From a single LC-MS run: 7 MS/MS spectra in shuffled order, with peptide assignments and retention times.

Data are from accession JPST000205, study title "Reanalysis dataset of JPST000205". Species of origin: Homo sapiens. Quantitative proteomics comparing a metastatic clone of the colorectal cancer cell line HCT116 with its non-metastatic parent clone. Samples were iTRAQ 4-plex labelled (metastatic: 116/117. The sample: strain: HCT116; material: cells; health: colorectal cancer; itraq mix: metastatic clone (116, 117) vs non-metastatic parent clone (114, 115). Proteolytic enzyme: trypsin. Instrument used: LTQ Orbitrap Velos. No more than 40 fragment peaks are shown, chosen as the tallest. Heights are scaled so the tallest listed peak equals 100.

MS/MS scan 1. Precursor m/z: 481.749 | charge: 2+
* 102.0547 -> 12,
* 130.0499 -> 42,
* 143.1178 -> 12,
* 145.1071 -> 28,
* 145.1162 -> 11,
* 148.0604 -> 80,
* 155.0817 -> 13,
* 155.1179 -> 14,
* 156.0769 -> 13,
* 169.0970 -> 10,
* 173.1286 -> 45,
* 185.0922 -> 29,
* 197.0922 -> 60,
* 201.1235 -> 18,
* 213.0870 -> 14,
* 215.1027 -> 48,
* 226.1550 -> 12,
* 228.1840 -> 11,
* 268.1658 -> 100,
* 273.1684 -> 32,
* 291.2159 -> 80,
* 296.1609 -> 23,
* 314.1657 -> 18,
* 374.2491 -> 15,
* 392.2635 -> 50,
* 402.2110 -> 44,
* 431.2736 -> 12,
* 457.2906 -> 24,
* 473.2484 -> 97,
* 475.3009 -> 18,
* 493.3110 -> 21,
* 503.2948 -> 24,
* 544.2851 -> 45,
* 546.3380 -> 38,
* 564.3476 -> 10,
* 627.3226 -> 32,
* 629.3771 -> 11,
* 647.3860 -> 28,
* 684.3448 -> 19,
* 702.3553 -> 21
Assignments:
148.06 y1 +E
273.17 b1 +[+144.1021]-Q
402.21 b2 +E
473.25 b3 +A
544.29 b4 +A
702.36 b6 +TG
130.05 y1-H2O
627.32 b5-H2O
684.34 b6-H2O
102.05 imm. E
Proposed sequence: [+144.1021]-QEAATGLE
Confidence: near certain
RT (min): 22.9

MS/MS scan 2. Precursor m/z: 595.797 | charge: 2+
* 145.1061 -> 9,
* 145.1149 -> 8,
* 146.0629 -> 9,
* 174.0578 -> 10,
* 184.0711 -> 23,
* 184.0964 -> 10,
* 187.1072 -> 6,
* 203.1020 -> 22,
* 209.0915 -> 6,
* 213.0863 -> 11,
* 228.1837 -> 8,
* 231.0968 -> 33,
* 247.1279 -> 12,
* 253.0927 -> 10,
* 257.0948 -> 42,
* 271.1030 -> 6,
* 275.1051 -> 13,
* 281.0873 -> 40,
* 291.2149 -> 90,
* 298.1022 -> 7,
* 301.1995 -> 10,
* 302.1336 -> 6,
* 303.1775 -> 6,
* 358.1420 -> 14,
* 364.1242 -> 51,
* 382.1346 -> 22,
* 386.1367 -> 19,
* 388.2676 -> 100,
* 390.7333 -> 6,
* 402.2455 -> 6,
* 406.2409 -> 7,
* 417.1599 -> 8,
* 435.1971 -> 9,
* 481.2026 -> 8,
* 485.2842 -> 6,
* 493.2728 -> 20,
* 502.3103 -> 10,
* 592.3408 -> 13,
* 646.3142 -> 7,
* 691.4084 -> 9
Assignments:
291.21 y1 +K[+144.1021]
388.27 y2 +P
502.31 y3 +N
174.06 b1 +[+42.0106]-M
275.11 b2 +T
485.28 y3-NH3
257.09 b2-H2O
386.14 b3-H2O
146.06 a1
203.10 internal TE-CO
213.09 internal TE-H2O
231.10 internal TE
302.13 internal TEA
417.16 internal TEAD
Proposed sequence: [+42.0106]-MTEADVNPK[+144.1021]
Confidence: near certain
RT (min): 43.8

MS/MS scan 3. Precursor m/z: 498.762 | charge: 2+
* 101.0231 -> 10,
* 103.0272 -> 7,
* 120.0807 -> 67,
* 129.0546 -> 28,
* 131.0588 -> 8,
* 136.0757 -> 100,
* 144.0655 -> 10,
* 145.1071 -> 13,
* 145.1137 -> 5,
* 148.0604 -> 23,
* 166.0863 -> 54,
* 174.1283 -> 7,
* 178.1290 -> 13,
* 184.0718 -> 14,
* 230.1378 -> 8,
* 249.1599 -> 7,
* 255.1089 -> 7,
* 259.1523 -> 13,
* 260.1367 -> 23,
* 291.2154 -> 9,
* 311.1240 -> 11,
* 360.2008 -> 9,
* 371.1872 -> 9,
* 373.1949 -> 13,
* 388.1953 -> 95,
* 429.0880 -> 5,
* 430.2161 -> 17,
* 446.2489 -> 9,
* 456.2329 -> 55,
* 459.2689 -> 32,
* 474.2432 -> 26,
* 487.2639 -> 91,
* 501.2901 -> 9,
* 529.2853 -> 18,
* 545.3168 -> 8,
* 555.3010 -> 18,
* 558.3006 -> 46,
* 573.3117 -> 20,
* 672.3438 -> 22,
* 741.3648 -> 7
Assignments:
148.06 y1 +E
311.12 y2 +Y
259.15 b1 +[+144.1021]-N
373.19 b2 +N
474.24 b3 +T
573.31 b4 +V
456.23 b3-H2O
555.30 b4-H2O
446.25 a3
545.32 a4
136.08 imm. Y
Proposed sequence: [+144.1021]-NNTVLYE
Confidence: near certain
RT (min): 40.5

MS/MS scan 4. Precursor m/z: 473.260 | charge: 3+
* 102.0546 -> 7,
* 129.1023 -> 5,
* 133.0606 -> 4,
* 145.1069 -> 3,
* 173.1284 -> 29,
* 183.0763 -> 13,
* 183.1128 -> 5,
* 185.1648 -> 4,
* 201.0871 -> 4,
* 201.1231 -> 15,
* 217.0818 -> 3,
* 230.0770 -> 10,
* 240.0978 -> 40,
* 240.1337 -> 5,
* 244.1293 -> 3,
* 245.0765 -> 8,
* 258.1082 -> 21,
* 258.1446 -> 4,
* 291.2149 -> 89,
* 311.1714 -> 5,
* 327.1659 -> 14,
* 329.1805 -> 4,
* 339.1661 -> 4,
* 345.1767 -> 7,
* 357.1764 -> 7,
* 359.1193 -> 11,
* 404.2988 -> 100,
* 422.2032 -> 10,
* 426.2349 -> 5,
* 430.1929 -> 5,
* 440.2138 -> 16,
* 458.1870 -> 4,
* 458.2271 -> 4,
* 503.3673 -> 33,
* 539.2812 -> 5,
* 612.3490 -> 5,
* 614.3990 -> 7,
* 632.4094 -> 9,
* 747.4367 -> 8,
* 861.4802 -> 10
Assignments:
291.21 y1 +K[+144.1021]
404.30 y2 +I
503.37 y3 +V
632.41 y4 +E
747.44 y5 +D
861.48 y6 +N
201.09 b2 +[+42.0106]-AS
258.11 b3 +G
357.18 b4 +V
458.23 b5 +T
614.40 y4-H2O
183.08 b2-H2O
240.10 b3-H2O
339.17 b4-H2O
440.21 b5-H2O
539.28 b6-H2O
329.18 a4
173.13 internal VT-CO
183.11 internal VT-H2O
201.12 internal VT
217.08 internal DE-CO
230.08 internal ND
240.13 internal GVT-H2O
244.13 internal SGV
245.08 internal DE
258.14 internal GVT
345.18 internal SGVT
359.12 internal NDE
430.19 internal TVND
458.19 internal VNDE
102.05 imm. E
Proposed sequence: [+42.0106]-ASGVTVNDEVIK[+144.1021]
Confidence: near certain
RT (min): 59.7

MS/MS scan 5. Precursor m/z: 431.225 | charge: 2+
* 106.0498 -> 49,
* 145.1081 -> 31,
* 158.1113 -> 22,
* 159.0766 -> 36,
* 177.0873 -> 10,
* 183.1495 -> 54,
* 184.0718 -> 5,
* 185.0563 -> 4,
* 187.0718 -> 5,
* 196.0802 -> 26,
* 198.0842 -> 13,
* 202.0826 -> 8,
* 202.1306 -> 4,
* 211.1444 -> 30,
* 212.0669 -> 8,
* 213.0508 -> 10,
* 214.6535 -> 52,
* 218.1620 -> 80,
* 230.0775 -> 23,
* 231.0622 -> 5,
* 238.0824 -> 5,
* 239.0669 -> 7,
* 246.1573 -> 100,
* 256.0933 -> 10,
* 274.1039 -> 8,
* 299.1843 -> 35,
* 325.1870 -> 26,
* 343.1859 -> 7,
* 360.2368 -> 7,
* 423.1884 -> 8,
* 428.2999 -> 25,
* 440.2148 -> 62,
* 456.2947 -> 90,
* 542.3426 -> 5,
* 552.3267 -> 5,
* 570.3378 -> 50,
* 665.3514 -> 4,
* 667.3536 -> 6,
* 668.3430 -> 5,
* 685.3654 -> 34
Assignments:
106.05 y1 +S
177.09 y2 +A
246.16 b1 +[+144.1021]-T
456.29 b3 +PI
570.34 b4 +N
685.37 b5 +D
159.08 y2-H2O
274.10 y3-H2O
552.33 b4-H2O
667.35 b5-H2O
668.34 b5-NH3
218.16 a1
428.30 a3
542.34 a4
183.15 internal PI-CO
187.07 internal DA
202.08 internal ND-CO
211.14 internal PI
230.08 internal ND
325.19 internal PIN
440.21 internal PIND
145.11 intact tag
Proposed sequence: [+144.1021]-TPINDAS
Confidence: near certain
RT (min): 18.1

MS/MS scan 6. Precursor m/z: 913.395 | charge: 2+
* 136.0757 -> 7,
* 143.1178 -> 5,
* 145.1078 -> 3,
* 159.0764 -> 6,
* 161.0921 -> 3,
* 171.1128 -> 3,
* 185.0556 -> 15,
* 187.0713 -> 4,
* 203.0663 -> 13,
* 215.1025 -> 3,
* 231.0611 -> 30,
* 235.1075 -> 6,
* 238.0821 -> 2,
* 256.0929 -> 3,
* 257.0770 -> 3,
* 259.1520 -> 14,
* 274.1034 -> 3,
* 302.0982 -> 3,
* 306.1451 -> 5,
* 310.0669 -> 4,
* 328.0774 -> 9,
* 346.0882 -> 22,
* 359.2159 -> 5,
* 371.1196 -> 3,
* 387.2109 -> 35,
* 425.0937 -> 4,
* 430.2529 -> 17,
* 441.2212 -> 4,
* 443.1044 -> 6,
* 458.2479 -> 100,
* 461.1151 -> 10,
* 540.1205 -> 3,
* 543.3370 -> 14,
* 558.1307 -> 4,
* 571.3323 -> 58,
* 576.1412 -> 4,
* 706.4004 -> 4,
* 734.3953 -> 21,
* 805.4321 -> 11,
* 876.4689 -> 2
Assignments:
161.09 y2 +AA
259.15 b1 +[+144.1021]-N
387.21 b2 +Q
458.25 b3 +A
571.33 b4 +I
734.40 b5 +Y
805.43 b6 +A
876.47 b7 +A
441.22 b3-NH3
359.22 a2
430.25 a3
543.34 a4
706.40 a5
143.12 internal AV-CO
159.08 internal DA-CO
171.11 internal AV
187.07 internal DA
203.07 internal DD-CO
215.10 internal VD
231.06 internal DD
235.11 internal YA
302.10 internal DDA
306.15 internal YAA
346.09 internal DDD
461.12 internal DDDD
136.08 imm. Y
145.11 intact tag
Proposed sequence: [+144.1021]-NQAIYAAVDDDDDDAA
Confidence: near certain
RT (min): 60.1

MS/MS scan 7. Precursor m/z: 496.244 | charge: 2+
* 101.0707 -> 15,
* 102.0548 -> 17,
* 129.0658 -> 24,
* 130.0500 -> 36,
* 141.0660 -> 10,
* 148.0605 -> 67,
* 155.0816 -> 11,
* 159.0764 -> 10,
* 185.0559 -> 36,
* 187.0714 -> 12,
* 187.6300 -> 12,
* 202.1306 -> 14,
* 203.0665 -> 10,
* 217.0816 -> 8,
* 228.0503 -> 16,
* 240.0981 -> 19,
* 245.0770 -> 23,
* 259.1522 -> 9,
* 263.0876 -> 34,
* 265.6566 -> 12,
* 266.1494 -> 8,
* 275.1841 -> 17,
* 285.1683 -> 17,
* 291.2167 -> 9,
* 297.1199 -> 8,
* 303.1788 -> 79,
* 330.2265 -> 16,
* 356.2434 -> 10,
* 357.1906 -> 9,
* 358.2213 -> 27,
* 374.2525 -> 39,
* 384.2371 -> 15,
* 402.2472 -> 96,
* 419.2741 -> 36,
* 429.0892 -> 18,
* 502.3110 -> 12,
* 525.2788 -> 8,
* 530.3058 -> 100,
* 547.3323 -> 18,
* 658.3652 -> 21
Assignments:
148.06 y1 +E
263.09 y2 +D
202.13 b1 +[+144.1021]-G
303.18 b2 +T
402.25 b3 +V
530.31 b4 +Q
658.37 b5 +Q
130.05 y1-H2O
245.08 y2-H2O
285.17 b2-H2O
384.24 b3-H2O
275.18 a2
374.25 a3
502.31 a4
159.08 internal AD-CO
187.07 internal AD
101.07 imm. Q
102.05 imm. E
Proposed sequence: [+144.1021]-GTVQQADE
Confidence: near certain
RT (min): 9.1